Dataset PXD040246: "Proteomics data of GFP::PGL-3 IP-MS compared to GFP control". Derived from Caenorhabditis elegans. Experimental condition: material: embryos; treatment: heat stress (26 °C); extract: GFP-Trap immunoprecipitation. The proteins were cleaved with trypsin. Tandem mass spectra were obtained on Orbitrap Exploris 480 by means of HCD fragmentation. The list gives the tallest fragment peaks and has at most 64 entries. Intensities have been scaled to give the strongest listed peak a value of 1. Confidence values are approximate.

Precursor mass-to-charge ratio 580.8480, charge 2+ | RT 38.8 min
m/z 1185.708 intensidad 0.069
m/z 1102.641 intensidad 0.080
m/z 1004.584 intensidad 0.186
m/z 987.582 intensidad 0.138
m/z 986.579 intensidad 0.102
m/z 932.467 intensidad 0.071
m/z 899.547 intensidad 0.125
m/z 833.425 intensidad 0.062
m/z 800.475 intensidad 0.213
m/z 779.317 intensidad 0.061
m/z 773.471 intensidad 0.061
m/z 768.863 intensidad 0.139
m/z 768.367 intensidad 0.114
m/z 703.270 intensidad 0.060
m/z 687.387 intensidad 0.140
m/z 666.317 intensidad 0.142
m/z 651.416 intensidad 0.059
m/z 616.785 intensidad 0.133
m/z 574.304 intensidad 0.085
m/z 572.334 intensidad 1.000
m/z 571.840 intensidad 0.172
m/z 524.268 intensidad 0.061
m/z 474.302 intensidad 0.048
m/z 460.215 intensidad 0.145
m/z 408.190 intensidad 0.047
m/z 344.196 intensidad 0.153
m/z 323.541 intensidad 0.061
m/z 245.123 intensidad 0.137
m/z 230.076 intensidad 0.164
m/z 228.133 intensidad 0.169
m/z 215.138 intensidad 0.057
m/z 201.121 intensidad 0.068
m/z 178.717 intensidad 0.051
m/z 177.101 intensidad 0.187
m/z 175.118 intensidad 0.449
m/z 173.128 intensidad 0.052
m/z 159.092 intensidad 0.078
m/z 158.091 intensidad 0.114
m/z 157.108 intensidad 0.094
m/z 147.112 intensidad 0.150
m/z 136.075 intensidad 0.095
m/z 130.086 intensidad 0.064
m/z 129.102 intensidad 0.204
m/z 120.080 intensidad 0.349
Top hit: RGFNVLLVSR (confident, 99%)
Calculated monoisotopic mass: 1159.6826 Da
Mass error: -1.0 ppm
Backbone bonds with an ion: 6 of 9
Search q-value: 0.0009
Source protein: Very-long-chain 3-oxooacyl-coA reductase let-767 (let-767, Q09517)
Protein's organism: Caenorhabditis elegans
Identified fragments: 572.334 parent-NH3++, 175.118 y1+, 120.080 immonium F, 800.475 b7+, 1004.584 y9+, 571.840 parent-H2O++, 344.196 b6++, 687.387 b6+, 245.123 y2-NH3+, 899.547 b8+, 158.091 y1-NH3+, 986.579 b9+, 157.108 y1-H2O+, 574.304 b5+, 474.302 y4+